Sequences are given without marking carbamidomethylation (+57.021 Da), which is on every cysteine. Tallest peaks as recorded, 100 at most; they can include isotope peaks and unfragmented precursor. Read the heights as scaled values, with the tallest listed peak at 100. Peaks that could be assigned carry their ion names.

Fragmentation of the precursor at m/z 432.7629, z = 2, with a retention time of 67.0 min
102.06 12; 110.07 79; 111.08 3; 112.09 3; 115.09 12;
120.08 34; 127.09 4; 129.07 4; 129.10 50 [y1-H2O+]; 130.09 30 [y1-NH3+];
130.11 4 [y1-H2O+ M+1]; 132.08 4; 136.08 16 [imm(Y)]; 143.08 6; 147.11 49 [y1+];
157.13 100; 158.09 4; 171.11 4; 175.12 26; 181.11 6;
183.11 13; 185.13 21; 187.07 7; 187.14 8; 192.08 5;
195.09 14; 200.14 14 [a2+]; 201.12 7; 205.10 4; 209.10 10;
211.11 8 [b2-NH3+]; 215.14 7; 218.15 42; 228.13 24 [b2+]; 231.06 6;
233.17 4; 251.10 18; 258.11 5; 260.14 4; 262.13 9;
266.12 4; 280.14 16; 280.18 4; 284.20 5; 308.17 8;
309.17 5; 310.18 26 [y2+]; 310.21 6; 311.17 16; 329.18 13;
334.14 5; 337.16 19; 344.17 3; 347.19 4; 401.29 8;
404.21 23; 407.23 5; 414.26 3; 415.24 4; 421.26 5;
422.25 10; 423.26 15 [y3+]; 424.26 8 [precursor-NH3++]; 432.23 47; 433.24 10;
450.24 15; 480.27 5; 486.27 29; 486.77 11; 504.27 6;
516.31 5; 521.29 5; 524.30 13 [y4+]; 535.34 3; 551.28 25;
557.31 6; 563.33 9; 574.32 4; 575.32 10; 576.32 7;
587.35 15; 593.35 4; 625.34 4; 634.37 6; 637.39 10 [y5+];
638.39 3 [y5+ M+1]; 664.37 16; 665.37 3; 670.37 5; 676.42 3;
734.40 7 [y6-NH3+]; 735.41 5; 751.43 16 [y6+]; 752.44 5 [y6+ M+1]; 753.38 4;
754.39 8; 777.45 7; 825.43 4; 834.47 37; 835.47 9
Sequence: INLTLYK
P(correct): 99%
Other contenders: nothing close
Modifications: none
Formula: C41H69N9O11
Theoretical neutral mass: 863.5117 Da
Mass error: -0.5 ppm
Share of listed intensity explained: 23%
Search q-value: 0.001
Organism: Cupriavidus metallidurans
Another precursor seems to contribute: ALAAHGILFGEAK, charge 3, m/z 433.25; its peaks: 185.13 -> b2+, 218.15 -> y2+, 347.19 -> y3+, 404.21 -> y4+, 551.28 -> y5+, 634.37 -> b7+, 777.45 -> y7+, 834.47 -> y8+

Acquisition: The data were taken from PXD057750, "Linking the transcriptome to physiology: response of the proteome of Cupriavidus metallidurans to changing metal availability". Taxon: Cupriavidus metallidurans CH34. Digestion protease: trypsin. Note that the data were acquired on Orbitrap Exploris 480 with HCD fragmentation.